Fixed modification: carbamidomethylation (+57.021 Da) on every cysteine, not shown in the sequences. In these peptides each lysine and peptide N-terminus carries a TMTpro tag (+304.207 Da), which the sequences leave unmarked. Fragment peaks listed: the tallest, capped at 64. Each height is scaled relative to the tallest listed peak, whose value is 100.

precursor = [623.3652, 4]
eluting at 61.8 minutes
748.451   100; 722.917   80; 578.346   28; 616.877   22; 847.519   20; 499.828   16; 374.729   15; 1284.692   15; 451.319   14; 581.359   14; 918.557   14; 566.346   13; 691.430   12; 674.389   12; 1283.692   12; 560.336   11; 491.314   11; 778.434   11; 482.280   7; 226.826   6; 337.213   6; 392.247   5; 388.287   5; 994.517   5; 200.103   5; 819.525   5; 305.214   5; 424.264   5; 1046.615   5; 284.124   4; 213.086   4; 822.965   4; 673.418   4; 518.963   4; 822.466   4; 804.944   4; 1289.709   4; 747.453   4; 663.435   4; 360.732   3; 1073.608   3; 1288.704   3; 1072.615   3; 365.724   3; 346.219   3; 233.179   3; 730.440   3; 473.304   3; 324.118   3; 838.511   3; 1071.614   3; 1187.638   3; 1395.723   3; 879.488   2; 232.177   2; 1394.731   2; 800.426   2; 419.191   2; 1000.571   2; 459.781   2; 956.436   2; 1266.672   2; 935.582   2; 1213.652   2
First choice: SVSLGVAQPDAYKDK [99%]
Modified residues: only the fixed ones | Theoretical neutral mass: 2489.4311 Da | Explained intensity: 77% | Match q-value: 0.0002 | Precursor neutral mass: 2489.432 Da | Order taken from the database: none
Fragment matches: 200.103 is int AQ | 213.086 is int PD | 284.124 is int PDA | 305.214 is intact tag | 392.247 is b1+ | 451.319 is y1+ | 473.304 is b2-H2O+ | 482.280 is y7+++ | 491.314 is b2+ | 499.828 is y3++ | 560.336 is b3-H2O+ | 566.346 is y2+ | 578.346 is b3+ | 581.359 is y4++ | 616.877 is y5++ | 663.435 is a4+ | 673.418 is b4-H2O+ | 674.389 is y6++ | 691.430 is b4+ | 722.917 is y7++ | 730.440 is b5-H2O+ | 748.451 is b5+ | 778.434 is y8-NH3++ | 819.525 is a6+ | 822.466 is y9++ | 822.965 is y9++ M+1 | 847.519 is b6+ | 879.488 is int PDAYK | 918.557 is b7+ | 994.517 is int PDAYKD | 1000.571 is y13++ | 1046.615 is b8+

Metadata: Protease: trypsin. The spectra were recorded on Orbitrap Fusion Lumos.